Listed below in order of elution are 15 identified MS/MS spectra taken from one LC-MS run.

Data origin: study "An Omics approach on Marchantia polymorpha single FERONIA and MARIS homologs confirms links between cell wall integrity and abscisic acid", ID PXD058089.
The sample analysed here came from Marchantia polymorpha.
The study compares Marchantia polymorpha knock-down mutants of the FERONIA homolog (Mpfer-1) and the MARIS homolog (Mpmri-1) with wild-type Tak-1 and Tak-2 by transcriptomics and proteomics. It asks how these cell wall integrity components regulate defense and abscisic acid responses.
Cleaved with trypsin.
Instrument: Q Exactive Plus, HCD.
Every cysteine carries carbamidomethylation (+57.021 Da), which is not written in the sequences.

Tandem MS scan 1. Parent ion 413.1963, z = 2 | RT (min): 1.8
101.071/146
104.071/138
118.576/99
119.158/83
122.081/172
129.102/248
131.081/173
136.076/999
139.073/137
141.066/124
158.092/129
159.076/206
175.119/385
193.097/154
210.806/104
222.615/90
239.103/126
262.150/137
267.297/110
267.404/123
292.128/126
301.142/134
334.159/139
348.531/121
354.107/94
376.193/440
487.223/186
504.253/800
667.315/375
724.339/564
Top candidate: TGYQNSR 99%
Modifications: none
Chemical formula: C33H52N12O13
Neutral mass: 824.378 Da
Fragment matches:
m/z 136.076: Y immonium
m/z 504.253: y4
m/z 724.339: y6
m/z 376.193: y3
m/z 175.119: y1
m/z 667.315: y5
m/z 159.076: b2
m/z 487.223: y4-NH3
m/z 131.081: a2
m/z 101.071: Q immonium
m/z 334.159: y5++
m/z 262.150: y2
m/z 158.092: y1-NH3
m/z 292.128: YQ internal
m/z 141.066: b2-H2O

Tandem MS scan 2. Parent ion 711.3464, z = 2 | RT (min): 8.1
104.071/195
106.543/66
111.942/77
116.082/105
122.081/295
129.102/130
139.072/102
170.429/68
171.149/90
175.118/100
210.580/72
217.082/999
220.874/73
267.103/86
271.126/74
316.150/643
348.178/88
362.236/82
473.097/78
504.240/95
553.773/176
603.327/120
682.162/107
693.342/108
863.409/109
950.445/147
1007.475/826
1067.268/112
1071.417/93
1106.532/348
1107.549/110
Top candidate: SEVVGSSNAGGDSKK 90%
Modifications: none
Chemical formula: C56H96N18O25
Neutral mass: 1420.678 Da
Fragment matches:
m/z 217.082: b2
m/z 1007.475: y11
m/z 316.150: b3
m/z 1106.532: y12
m/z 553.773: y12++
m/z 950.445: y10
m/z 129.102: y1-H2O
m/z 863.409: y9
m/z 504.240: y11++
m/z 362.236: y3

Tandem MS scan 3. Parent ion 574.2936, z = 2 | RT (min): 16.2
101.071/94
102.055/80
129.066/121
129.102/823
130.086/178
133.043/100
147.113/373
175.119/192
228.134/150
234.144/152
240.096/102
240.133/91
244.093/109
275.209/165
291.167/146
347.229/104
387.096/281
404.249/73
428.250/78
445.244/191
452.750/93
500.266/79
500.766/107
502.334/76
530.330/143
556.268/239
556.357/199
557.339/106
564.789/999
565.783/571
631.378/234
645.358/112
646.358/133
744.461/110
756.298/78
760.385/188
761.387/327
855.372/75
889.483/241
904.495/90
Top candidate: QDCIEQVKK 99%
Modifications: only the fixed ones
Chemical formula: C47H82N14O17S
Neutral mass: 1146.573 Da
Fragment matches:
m/z 129.102: y1-H2O
m/z 565.783: parent-NH3++
m/z 147.113: y1
m/z 387.096: b3-NH3
m/z 631.378: y5
m/z 130.086: y1-NH3
m/z 275.209: y2
m/z 744.461: y6
m/z 244.093: b2
m/z 133.043: C(cam) immonium
m/z 101.071: a1
m/z 452.750: y7++
m/z 904.495: y7
m/z 102.055: E immonium
m/z 756.298: b6-H2O
m/z 502.334: y4
m/z 855.372: b7-H2O

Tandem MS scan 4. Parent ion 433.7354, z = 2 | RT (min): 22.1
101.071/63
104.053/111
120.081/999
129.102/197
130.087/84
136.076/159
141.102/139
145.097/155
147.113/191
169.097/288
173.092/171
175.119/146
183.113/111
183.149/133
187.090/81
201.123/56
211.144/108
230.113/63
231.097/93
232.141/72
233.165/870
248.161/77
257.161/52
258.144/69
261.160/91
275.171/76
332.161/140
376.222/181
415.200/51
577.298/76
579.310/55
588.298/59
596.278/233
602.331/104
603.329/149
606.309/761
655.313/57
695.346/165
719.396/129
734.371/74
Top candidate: FITVGSDK 90%
Modifications: none
Chemical formula: C39H63N9O13
Neutral mass: 865.456 Da
Fragment matches:
m/z 120.081: F immonium
m/z 233.165: a2
m/z 606.309: y6
m/z 129.102: y1-H2O
m/z 147.113: y1
m/z 719.396: y7
m/z 183.113: TV-H2O internal
m/z 261.160: b2
m/z 130.087: y1-NH3
m/z 258.144: TVG internal
m/z 588.298: y6-H2O
m/z 201.123: TV internal

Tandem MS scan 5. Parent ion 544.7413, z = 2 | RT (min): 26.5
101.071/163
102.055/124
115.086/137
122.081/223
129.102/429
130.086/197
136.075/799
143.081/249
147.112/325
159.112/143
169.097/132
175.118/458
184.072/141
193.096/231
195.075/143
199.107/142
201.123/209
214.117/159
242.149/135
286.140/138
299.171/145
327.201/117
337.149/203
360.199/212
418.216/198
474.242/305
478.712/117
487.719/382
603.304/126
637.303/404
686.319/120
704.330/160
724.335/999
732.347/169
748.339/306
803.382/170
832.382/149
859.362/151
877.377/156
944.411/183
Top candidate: NPENSEGWR 99%
Modifications: none
Chemical formula: C45H65N15O17
Neutral mass: 1087.468 Da
Fragment matches:
m/z 175.118: y1
m/z 487.719: y8++
m/z 748.339: y6
m/z 418.216: y3
m/z 877.377: y7
m/z 859.362: y7-H2O
m/z 195.075: b2-NH3
m/z 102.055: E immonium
m/z 478.712: y8-H2O++

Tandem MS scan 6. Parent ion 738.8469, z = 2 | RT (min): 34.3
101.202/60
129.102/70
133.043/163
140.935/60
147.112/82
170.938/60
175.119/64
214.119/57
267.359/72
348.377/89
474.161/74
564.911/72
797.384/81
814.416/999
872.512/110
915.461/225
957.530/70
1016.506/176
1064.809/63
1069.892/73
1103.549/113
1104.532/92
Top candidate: GGVCSTTPGGGLSGNR 90%
Modifications: only the fixed ones
Chemical formula: C57H97N21O23S
Neutral mass: 1475.679 Da
Fragment matches:
m/z 814.416: y9
m/z 915.461: y10
m/z 1016.506: y11
m/z 133.043: C(cam) immonium
m/z 1103.549: y12
m/z 797.384: y9-NH3
m/z 175.119: y1
m/z 214.119: b3

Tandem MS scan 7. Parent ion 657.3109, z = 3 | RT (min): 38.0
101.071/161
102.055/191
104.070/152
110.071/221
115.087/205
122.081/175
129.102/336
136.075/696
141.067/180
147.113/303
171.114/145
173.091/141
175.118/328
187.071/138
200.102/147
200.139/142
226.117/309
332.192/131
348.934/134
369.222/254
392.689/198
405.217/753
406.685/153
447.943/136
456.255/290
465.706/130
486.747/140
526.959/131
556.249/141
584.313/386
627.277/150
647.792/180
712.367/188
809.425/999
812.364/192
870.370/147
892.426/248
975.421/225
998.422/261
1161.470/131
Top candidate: ADPSYHAAGQYPQQSPPR 99%
Modifications: none
Chemical formula: C86H124N26O28
Neutral mass: 1968.911 Da
Fragment matches:
m/z 809.425: y7
m/z 405.217: y7++
m/z 136.075: Y immonium
m/z 584.313: y5
m/z 175.118: y1
m/z 226.117: PQ internal
m/z 456.255: y4
m/z 998.422: b10
m/z 369.222: y3
m/z 892.426: y16++
m/z 110.071: H immonium
m/z 712.367: y6
m/z 101.071: Q immonium
m/z 200.102: AAG internal
m/z 870.370: b9
m/z 556.249: PSYHA internal
m/z 486.747: y8++
m/z 187.071: b2

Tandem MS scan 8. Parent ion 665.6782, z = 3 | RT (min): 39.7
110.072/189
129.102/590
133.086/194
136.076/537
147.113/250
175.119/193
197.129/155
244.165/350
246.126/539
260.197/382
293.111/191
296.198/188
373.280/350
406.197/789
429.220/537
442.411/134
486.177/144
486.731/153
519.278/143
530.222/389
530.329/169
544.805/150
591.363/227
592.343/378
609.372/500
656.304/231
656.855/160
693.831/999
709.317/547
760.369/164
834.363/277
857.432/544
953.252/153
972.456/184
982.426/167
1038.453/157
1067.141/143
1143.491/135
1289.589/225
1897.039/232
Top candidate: QGKPVVPPGYDPDDASKPK 90%
Modifications: none
Chemical formula: C89H139N23O29
Neutral mass: 1994.013 Da
Fragment matches:
m/z 693.831: y13++
m/z 129.102: y1-H2O
m/z 857.432: y8
m/z 136.076: Y immonium
m/z 429.220: y8++
m/z 609.372: b6
m/z 530.222: PPGYD internal
m/z 592.343: b6-NH3
m/z 244.165: y2
m/z 147.113: y1
m/z 591.363: b6-H2O
m/z 1289.589: y12
m/z 296.198: PVV internal
m/z 972.456: y9
m/z 530.329: y5
m/z 760.369: y7
m/z 197.129: PV internal
m/z 486.731: y9++

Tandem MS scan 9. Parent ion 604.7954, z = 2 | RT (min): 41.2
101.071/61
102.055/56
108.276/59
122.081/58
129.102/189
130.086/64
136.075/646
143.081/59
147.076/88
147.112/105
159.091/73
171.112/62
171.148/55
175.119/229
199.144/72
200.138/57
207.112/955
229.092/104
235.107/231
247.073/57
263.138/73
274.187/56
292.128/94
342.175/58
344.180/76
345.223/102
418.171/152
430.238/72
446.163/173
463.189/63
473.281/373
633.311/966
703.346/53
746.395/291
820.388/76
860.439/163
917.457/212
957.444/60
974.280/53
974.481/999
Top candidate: AYGGNICGAAVR 99%
Modifications: only the fixed ones
Chemical formula: C50H81N17O16S
Neutral mass: 1207.576 Da
Fragment matches:
m/z 974.481: y10
m/z 633.311: y6
m/z 207.112: a2
m/z 136.075: Y immonium
m/z 473.281: y5
m/z 746.395: y7
m/z 235.107: b2
m/z 175.119: y1
m/z 917.457: y9
m/z 446.163: b5-NH3
m/z 860.439: y8
m/z 229.092: GGN internal
m/z 345.223: y3
m/z 292.128: b3
m/z 463.189: b5
m/z 171.112: AV internal
m/z 143.081: AA internal
m/z 342.175: GGNI internal
m/z 274.187: y2

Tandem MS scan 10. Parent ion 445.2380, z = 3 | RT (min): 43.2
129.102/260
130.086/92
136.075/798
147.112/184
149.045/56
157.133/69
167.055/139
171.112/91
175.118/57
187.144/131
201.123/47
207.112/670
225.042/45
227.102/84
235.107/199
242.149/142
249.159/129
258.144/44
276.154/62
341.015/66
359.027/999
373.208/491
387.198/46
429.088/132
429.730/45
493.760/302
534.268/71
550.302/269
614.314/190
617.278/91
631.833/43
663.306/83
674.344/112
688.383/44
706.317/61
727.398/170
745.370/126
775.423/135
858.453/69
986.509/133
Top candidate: AYIGALKEDPEK 99%
Modifications: none
Chemical formula: C60H96N14O20
Neutral mass: 1332.692 Da
Fragment matches:
m/z 136.075: Y immonium
m/z 207.112: a2
m/z 373.208: y3
m/z 493.760: y9++
m/z 550.302: y10++
m/z 129.102: y1-H2O
m/z 235.107: b2
m/z 147.112: y1
m/z 242.149: IGA internal
m/z 986.509: y9
m/z 745.370: y6
m/z 130.086: y1-NH3
m/z 617.278: y5
m/z 171.112: IG internal
m/z 227.102: PE internal
m/z 858.453: y7
m/z 276.154: y2
m/z 387.198: b4-H2O
m/z 429.730: y7++
m/z 258.144: y2-H2O
m/z 631.833: y11++

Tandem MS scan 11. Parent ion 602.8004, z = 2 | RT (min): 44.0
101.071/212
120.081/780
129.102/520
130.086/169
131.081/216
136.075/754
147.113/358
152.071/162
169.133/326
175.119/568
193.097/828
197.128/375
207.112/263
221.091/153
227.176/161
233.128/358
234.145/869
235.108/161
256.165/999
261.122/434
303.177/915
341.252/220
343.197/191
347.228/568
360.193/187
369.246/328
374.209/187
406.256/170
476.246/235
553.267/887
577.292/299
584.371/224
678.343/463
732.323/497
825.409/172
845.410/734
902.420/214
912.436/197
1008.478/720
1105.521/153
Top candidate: VPYLQGEDQR 99%
Modifications: none
Chemical formula: C52H81N15O18
Neutral mass: 1203.586 Da
Fragment matches:
m/z 303.177: y2
m/z 553.267: y9++
m/z 136.075: Y immonium
m/z 845.410: y7
m/z 1008.478: y8
m/z 175.119: y1
m/z 732.323: y6
m/z 197.128: b2
m/z 169.133: a2
m/z 902.420: b8
m/z 101.071: Q immonium
m/z 360.193: b3
m/z 374.209: PYL internal
m/z 1105.521: y9

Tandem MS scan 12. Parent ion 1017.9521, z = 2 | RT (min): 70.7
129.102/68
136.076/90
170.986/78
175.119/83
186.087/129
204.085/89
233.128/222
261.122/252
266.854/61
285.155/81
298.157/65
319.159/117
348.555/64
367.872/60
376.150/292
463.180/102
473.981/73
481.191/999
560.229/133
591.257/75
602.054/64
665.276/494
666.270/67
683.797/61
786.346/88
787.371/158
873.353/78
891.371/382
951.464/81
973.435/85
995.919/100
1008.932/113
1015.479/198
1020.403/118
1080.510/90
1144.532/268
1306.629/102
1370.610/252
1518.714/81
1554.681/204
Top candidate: WKM(ox)EPVEVEPEPSPYDS 90%
Modifications: oxidation on M3
Chemical formula: C91H131N19O32S
Neutral mass: 2033.890 Da
Fragment matches:
m/z 481.191: y4
m/z 665.276: y6
m/z 891.371: y8
m/z 376.150: PYD internal
m/z 1144.532: b9
m/z 261.122: PY internal
m/z 1370.610: b11
m/z 233.128: PY-CO internal
m/z 1015.479: b8
m/z 787.371: b6
m/z 560.229: PSPYD internal
m/z 1020.403: y9
m/z 1008.932: parent-H2O++
m/z 1306.629: b11-CH4SO
m/z 463.180: y4-H2O
m/z 136.076: Y immonium
m/z 873.353: y8-H2O
m/z 591.257: b4
m/z 298.157: b2-NH3

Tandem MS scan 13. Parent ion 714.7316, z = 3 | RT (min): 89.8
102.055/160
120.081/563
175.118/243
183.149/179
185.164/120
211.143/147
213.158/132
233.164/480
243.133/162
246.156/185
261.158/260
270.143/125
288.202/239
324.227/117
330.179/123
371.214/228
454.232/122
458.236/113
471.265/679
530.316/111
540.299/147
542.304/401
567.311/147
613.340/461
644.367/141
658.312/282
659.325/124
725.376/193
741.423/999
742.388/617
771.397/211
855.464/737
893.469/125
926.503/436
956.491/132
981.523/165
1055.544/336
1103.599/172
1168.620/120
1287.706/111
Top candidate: SAPSPTALPAPLLAIEAAPAQR 90%
Modifications: none
Chemical formula: C96H160N26O29
Neutral mass: 2141.173 Da
Fragment matches:
m/z 855.464: y8
m/z 471.265: y4
m/z 742.388: y7
m/z 613.340: y6
m/z 926.503: y9
m/z 542.304: y5
m/z 175.118: y1
m/z 725.376: b8
m/z 183.149: LP-CO internal
m/z 1103.599: b12
m/z 243.133: IE internal
m/z 102.055: E immonium
m/z 211.143: LP internal
m/z 567.311: PSPTAL internal
m/z 893.469: b10
m/z 270.143: PTA internal
m/z 324.227: PLL internal

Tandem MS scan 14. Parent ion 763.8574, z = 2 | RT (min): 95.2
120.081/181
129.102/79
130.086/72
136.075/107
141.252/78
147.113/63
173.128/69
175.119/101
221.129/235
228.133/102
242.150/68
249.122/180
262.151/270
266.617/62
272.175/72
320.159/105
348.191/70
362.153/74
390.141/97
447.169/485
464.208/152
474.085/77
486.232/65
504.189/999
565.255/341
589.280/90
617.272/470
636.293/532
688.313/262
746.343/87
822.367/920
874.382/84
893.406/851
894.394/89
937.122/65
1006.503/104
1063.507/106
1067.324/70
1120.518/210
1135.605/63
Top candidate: CFVGGLAWATSDSR 99%
Modifications: only the fixed ones
Chemical formula: C66H99N19O21S
Neutral mass: 1525.700 Da
Fragment matches:
m/z 822.367: y7
m/z 893.406: y8
m/z 636.293: y6
m/z 565.255: y5
m/z 262.151: y2
m/z 1120.518: y11
m/z 120.081: F immonium
m/z 464.208: y4
m/z 1063.507: b10
m/z 1006.503: y9
m/z 228.133: GGL internal
m/z 175.119: y1
m/z 242.150: GLA internal

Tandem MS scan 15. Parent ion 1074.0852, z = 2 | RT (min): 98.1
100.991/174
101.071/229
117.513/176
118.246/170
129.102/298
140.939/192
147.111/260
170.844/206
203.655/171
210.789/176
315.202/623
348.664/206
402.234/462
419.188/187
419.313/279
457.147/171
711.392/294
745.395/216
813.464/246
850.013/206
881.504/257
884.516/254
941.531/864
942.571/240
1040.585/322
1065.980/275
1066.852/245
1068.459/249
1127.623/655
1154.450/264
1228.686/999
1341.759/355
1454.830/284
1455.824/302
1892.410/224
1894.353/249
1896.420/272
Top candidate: ETAYEVLLTSVGAAGGLISPAK 90%
Modifications: none
Chemical formula: C96H159N23O32
Neutral mass: 2146.156 Da
Fragment matches:
m/z 1228.686: y14
m/z 941.531: y11
m/z 1127.623: y13
m/z 315.202: y3
m/z 402.234: y4
m/z 1341.759: y15
m/z 1040.585: y12
m/z 1455.824: y16 M+1
m/z 129.102: y1-H2O
m/z 1454.830: y16
m/z 147.111: y1
m/z 884.516: y10
m/z 813.464: y9